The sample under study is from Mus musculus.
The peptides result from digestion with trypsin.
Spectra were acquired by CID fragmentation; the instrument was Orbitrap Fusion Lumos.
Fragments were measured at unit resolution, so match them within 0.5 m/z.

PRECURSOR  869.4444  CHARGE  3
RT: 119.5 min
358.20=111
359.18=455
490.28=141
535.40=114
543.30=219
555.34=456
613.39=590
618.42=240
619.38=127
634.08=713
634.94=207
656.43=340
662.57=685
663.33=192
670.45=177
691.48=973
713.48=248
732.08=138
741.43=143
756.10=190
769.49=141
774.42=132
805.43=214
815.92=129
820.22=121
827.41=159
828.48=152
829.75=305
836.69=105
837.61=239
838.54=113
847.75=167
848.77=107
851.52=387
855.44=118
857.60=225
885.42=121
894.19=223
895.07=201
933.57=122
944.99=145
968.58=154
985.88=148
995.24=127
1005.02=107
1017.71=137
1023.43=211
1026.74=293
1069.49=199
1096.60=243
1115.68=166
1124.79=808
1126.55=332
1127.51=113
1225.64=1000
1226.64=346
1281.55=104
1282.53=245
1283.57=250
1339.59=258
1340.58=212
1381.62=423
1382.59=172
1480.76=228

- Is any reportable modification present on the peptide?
  Yes, a TMT 6/10/11-plex tag on the N-terminus.

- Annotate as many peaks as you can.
  y(5) 555.34; y(7) 741.43; y(9) 885.42; y(11) 1069.49; y(11)^2 535.40; y(12) 1126.55; y(15) 1381.62; y(15)^2 691.48; y(16)^2 756.10; y(17)^2 820.22; y(18)^2 855.44; b(3) 543.30; b(4) 656.43; b(5) 713.48; b(8) 968.58; b(9) 1096.60; b(10) 1225.64; b(10)^2 613.39; b(13) 1480.76; b(14)^2 769.49; b(18)^2 933.57; b(20)^2 1026.74; b(13)-H2O^2 732.08; b(20)-H2O^2 1017.71; y(3) or b(1) 359.18; b(22)-H2O^2 or y(24)-H2O^2 1115.68; y(24)^2 or b(22)^2 1124.79; y(12)+i 1127.51; b(10)+i 1226.64; y(15)+i 1382.59

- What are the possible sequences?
  [TMT6plex]-ELALGPSAQEPSAGPSGSGEPVPSR
ID confidence: almost certain, 99%

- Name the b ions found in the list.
  b3, b4, b5, b8, b9, b10, b13, b14, b18 and b20.

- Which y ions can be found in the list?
  y5, y7, y9, y11, y12, y15, y16, y17 and y18.

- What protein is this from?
  Endonuclease 8-like 2 (Neil2, Q6R2P8), residues 84 to 108.